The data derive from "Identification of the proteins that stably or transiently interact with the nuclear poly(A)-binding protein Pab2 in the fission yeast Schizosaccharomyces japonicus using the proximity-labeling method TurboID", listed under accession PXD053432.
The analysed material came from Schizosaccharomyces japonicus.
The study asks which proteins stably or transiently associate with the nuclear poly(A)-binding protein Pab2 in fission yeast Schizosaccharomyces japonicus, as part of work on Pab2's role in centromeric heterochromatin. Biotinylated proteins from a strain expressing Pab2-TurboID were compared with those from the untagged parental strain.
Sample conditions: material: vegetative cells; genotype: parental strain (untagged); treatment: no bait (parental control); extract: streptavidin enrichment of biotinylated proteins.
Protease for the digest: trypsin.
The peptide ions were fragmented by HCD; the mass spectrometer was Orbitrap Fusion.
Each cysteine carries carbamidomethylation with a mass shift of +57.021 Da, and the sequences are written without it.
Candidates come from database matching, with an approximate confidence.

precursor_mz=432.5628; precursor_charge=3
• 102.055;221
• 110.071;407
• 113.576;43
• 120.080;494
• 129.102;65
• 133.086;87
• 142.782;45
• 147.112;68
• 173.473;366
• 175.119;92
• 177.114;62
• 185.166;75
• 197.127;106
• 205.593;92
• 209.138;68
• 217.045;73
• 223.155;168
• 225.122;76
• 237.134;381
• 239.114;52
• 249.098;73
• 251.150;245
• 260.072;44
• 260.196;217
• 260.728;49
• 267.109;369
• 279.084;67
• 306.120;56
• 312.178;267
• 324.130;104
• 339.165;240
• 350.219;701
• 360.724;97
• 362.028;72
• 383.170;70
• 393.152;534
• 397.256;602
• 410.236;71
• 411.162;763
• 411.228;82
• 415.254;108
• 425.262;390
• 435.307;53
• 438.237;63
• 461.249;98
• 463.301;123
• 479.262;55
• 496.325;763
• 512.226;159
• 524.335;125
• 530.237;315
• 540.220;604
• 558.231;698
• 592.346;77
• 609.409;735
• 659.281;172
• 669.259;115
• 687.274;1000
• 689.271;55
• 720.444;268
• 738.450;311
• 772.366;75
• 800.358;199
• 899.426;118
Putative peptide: HEGSFEIVHIK
How sure: 99%
Close rivals: none
Modifications: none | Elemental formula: C59H90N16O17 | Theoretical neutral mass: 1294.6670 Da | Precursor error: -0.3 ppm | Intensity explained: 78% | Protein's organism: Schizosaccharomyces japonicus | Observed mass: 1294.667 Da | Order not shown by the fragments: H1-E2
Matched peaks: 687.274 b6, 411.162 b4, 496.325 y4, 609.409 y5, 350.219 internal IVH, 558.231 b5, 540.220 b5-H2O, 397.256 y3, 393.152 b4-H2O, 120.080 imm F, 110.071 imm H, 237.134 internal VH, 267.109 b2, 530.237 a5, 738.450 y6, 720.444 y6-H2O, 251.150 internal HI, 102.055 imm E, 260.196 y2, 800.358 b7, 659.281 a6, 223.155 internal HI-CO, 463.301 internal IVHI, 899.426 b8, 669.259 b6-H2O, 324.130 b3, 360.724 y6-H2O^2, 772.366 a7, 249.098 b2-H2O, 383.170 a4, 209.138 internal VH-CO, 147.112 y1, 129.102 y1-H2O, 306.120 b3-H2O, 479.262 internal EIVH, 239.114 a2